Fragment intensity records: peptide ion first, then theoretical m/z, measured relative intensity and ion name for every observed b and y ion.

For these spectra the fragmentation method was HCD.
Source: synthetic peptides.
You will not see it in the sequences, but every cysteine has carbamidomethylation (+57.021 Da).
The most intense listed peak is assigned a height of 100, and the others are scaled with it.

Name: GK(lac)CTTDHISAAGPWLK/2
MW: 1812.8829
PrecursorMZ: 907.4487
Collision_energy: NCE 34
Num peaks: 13
147.113 91 y1
258.145 100 b2
260.197 54 y2
543.329 26 y4
600.350 43 y5
671.388 29 y6
742.425 19 y7
829.457 62 y8
942.541 17 y9
1079.600 23 y10
1194.627 16 y11
1271.568 21 b12
1396.722 17 y13

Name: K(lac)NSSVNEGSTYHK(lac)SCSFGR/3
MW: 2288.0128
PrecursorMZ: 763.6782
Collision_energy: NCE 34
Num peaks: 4
175.119 100 y1
315.166 77 b2
402.198 27 b3
466.241 27 y4

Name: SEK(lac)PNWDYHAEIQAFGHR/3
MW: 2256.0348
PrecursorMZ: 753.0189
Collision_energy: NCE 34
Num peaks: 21
175.119 100 y1
209.103 8 b3(2+)
217.082 28 b2
369.199 8 y3
417.198 36 b3
516.268 9 y4
583.297 13 y10(2+)
587.305 22 y5
664.828 10 y11(2+)
715.363 23 y6
815.381 13 y13(2+)
828.448 24 y7
872.403 17 y14(2+)
920.929 77 y15(2+)
957.490 32 y8
1020.987 13 y16(2+)
1028.527 55 y9
1165.586 48 y10
1328.649 24 y11
1443.676 13 y12
1629.756 6 y13

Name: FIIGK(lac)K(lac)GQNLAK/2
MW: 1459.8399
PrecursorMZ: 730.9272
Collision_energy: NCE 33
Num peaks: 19
147.113 19 y1
218.150 18 y2
261.160 78 b2
331.234 7 y3
374.244 4 b3
415.740 1 y7(2+)
431.265 2 b4
445.277 15 y4
515.798 29 y8(2+)
544.309 6 y9(2+)
573.336 6 y5
600.851 13 y10(2+)
630.357 57 y6
830.473 53 y7
1016.578 2 b8
1030.589 66 y8
1087.611 100 y9
1200.695 54 y10
1313.779 2 y11

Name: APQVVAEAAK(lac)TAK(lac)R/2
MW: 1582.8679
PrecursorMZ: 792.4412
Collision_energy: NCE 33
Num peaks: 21
169.097 7 b2
175.119 18 y1
297.156 24 b3
375.235 4 y2
396.224 35 b4
446.272 7 y3
495.293 15 b5
547.320 11 y4
566.330 5 b6
695.372 5 b7
747.436 12 y5
756.923 4 y13(2+)
766.409 3 b8
818.473 23 y6
837.446 2 b9
889.510 34 y7
1018.553 40 y8
1089.590 100 y9
1188.658 83 y10
1287.727 34 y11
1415.785 14 y12

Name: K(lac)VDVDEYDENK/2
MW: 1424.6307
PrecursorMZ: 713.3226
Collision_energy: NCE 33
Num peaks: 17
147.113 11 y1
261.156 20 y2
300.192 28 b2
390.198 15 y3
415.219 43 b3
505.225 22 y4
514.287 4 b4
629.314 2 b5
668.289 20 y5
758.357 3 b6
797.331 18 y6
912.358 32 y7
921.420 1 b7
1011.427 20 y8
1036.447 1 b8
1126.453 100 y9
1225.522 22 y10

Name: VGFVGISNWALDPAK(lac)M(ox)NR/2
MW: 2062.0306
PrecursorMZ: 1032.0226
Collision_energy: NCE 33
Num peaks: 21
157.097 3 b2
175.119 8 y1
289.162 5 y2
304.166 33 b3
403.234 2 b4
436.197 6 y3
460.255 8 b5
573.340 2 b6
636.313 6 y4
660.372 2 b7
804.403 100 y6
919.430 22 y7
960.494 3 b9
1032.514 17 y8
1103.551 30 y9
1289.631 10 y10
1403.674 7 y11
1427.732 22 b14
1490.706 19 y12
1603.790 2 y13
1660.811 5 y14

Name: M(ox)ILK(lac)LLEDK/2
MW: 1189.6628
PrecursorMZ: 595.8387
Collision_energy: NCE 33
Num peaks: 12
147.113 54 y1
261.127 34 b2
262.140 48 y2
374.211 45 b3
391.182 23 y3
409.237 8 y6(2+)
504.266 35 y4
574.327 19 b4
617.350 52 y5
817.467 59 y6
930.551 100 y7
1043.635 8 y8

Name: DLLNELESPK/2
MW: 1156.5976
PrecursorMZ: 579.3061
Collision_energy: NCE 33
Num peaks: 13
147.113 12 y1
229.118 77 b2
244.166 36 y2
331.198 45 y3
342.202 7 b3
456.245 3 b4
460.240 18 y4
465.251 1 y8(2+)
573.324 27 y5
585.288 4 b5
702.367 34 y6
816.410 100 y7
929.494 69 y8

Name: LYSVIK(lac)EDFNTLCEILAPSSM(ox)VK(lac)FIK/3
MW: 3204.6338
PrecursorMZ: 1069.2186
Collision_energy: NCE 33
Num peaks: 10
147.113 63 y1
260.197 68 y2
277.155 77 b2
364.187 47 b3
407.265 100 y3
463.255 55 b4
576.339 95 b5
949.466 36 b15(2+)
1382.684 37 b11
1495.768 23 b12

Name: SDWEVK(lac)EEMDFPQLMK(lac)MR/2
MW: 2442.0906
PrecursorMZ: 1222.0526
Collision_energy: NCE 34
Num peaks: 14
175.119 66 y1
306.159 10 y2
389.146 22 b3
506.276 16 y3
518.188 30 b4
617.257 15 b5
637.316 22 y4
975.511 100 y7
1122.580 70 y8
1237.607 33 y9
1368.647 18 y10
1497.690 26 y11
1626.732 37 y12
1826.849 25 y13

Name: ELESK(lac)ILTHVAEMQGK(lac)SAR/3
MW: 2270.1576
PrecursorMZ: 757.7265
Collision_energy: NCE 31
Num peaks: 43
175.119 23 y1
243.134 45 b2
246.156 12 y2
267.156 2 y4(2+)
330.166 7 b5(2+)
333.188 26 y3
359.696 1 y6(2+)
372.177 8 b3
425.216 8 y7(2+)
443.250 3 b7(2+)
459.209 1 b4
533.304 10 y4
562.303 8 b9(2+)
590.326 100 y5
643.320 45 y11(2+)
659.325 7 b5
693.843 26 y12(2+)
718.384 48 y6
750.385 50 y13(2+)
772.409 1 b6
777.398 2 b13(2+)
806.927 54 y14(2+)
841.427 3 b14(2+)
849.425 33 y7
885.493 6 b7
906.985 14 y15(2+)
950.501 67 y16(2+)
978.467 50 y8
986.540 1 b8
1013.512 1 b17(2+)
1015.023 73 y17(2+)
1049.504 74 y9
1071.565 1 y18(2+)
1123.599 5 b9
1148.573 39 y10
1222.668 3 b10
1285.632 22 y11
1293.705 3 b11
1386.679 19 y12
1422.747 3 b12
1499.763 5 y13
1553.788 1 b13
1612.848 1 y14

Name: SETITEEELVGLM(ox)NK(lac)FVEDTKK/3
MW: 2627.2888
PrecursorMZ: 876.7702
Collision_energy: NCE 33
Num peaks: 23
147.113 17 y1
217.082 100 b2
275.208 10 y2
318.130 74 b3
376.255 18 y3
431.214 6 b4
491.282 21 y4
532.261 6 b5
620.325 24 y5
664.332 3 y10(2+)
719.393 27 y6
720.874 4 y11(2+)
749.385 16 y12(2+)
798.919 20 y13(2+)
866.462 34 y7
984.503 8 y16(2+)
1066.578 12 y8
1099.548 11 y18(2+)
1180.621 16 y9
1327.656 22 y10
1440.740 5 y11
1497.762 56 y12
1596.830 14 y13

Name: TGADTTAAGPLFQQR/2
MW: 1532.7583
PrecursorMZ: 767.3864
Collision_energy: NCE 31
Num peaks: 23
159.076 77 b2
175.119 62 y1
230.114 36 b3
303.178 16 y2
345.140 100 b4
423.235 3 y7(2+)
431.236 19 y3
446.188 17 b5
458.754 1 y8(2+)
544.796 2 y10(2+)
547.236 9 b6
578.305 30 y4
595.320 3 y11(2+)
618.273 6 b7
689.310 3 b8
691.389 1 y5
788.441 37 y6
845.463 69 y7
916.500 71 y8
956.468 14 b11
987.537 38 y9
1088.585 13 y10
1189.632 4 y11